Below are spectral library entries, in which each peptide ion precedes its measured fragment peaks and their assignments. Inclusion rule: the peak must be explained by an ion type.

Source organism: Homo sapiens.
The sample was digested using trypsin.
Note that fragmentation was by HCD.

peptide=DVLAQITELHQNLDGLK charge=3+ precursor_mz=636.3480
101.071, 10.8 imm Q; 129.103, 12.6 y1-H2O; 147.113, 21.7 y1; 187.108, 100.0 a2; 200.104, 16.4 internal AQ; 215.104, 65.0 b2
313.186, 8.8 internal LAQ; 317.221, 12.5 y3; 328.188, 23.5 b3; 583.812, 12.8 y10^2; 634.334, 23.7 y11^2; 659.371, 11.2 y6
690.882, 19.5 y12^2; 746.396, 24.3 y13-NH3^2; 754.912, 14.7 y13^2; 790.427, 33.1 y14^2; 846.971, 20.9 y15^2; 924.492, 16.2 y8
1037.585, 11.9 y9; 1267.659, 16.8 y11
Chance of being right: 0.99

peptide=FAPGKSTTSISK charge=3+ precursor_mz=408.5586
120.081, 100.0 imm F; 127.087, 7.6 internal PG-CO; 129.103, 44.0 y1-H2O; 130.087, 16.2 y1-NH3; 147.113, 33.9 y1; 155.082, 7.2 internal PG
186.124, 8.3 internal GK; 191.118, 45.9 a2; 201.124, 4.9 internal SI; 216.135, 5.2 y2-H2O; 219.113, 15.3 b2; 234.146, 14.4 y2
283.177, 4.8 internal PGK; 335.858, 9.2 y10^3; 434.262, 3.9 y4; 454.758, 4.2 y9^2; 494.280, 5.2 y10-H2O^2; 503.284, 39.1 y10^2
535.309, 4.5 y5; 538.801, 5.2 y11^2; 723.390, 14.6 y7; 908.505, 10.2 y9
Chance of being right: 0.99

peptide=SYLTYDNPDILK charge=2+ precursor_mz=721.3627
129.103, 20.3 y1-H2O; 130.087, 13.8 y1-NH3; 136.076, 40.9 imm Y; 147.113, 26.1 y1; 187.144, 13.5 internal LT-CO; 197.129, 6.0 internal LT-H2O
215.140, 19.4 internal LT; 223.108, 100.0 a2; 237.124, 37.7 internal TY-CO; 251.103, 74.7 b2; 260.198, 12.6 y2; 265.119, 37.4 internal TY
364.188, 10.4 b3; 373.283, 7.7 y3; 380.147, 5.7 internal TYD; 447.224, 6.7 b4-H2O; 585.363, 15.9 y5; 699.412, 14.5 y6
712.363, 6.5 parent-H2O^2; 814.432, 23.1 y7; 977.495, 37.9 y8; 1078.548, 49.2 y9; 1191.635, 17.4 y10
Chance of being right: 0.99

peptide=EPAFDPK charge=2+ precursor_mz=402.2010
101.108, 2.3 imm K; 102.056, 1.1 a1; 120.081, 21.9 imm F; 129.103, 12.3 y1-H2O; 130.087, 4.2 y1-NH3; 141.103, 1.1 internal PA-CO
147.113, 13.2 y1; 169.097, 1.7 internal PA; 191.118, 13.0 internal AF-CO; 199.108, 1.2 a2; 209.092, 25.9 b2-H2O; 219.113, 6.6 internal AF
226.155, 12.7 y2-H2O; 244.166, 100.0 y2; 263.103, 4.2 internal FD; 280.130, 1.6 b3-H2O; 334.140, 7.9 internal AFD; 359.194, 8.2 y3
427.198, 1.2 b4-H2O; 431.193, 4.8 internal PAFD; 506.265, 7.3 y4; 577.299, 18.2 y5
Chance of being right: 0.99